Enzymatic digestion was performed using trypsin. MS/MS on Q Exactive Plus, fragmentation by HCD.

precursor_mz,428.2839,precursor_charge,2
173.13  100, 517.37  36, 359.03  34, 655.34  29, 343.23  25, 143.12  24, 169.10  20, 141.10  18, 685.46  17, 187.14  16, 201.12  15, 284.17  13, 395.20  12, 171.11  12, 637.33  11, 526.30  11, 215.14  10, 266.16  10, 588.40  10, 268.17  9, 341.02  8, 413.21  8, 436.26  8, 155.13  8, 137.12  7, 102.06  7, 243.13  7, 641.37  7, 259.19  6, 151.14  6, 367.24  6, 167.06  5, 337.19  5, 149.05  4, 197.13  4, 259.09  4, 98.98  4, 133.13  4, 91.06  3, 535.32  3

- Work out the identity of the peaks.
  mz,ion
151.14,y1
517.37,y5
259.19,y5^2+
588.40,y6
685.46,y7
343.23,y7^2+
171.11,b2
268.17,b3
436.26,b5
133.13,y1-H2O
143.12,a2
337.19,int(APAP)
367.24,int(PAVV)
535.32,int(PAPAVV)

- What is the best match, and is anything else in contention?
  1. VAPAPAVVK[+4.0251]	almost certain

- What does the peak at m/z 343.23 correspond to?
  The ion observed at m/z 343.23 is y7^2+. It represents the last 7 residues (PAPAVVK), charge 2+.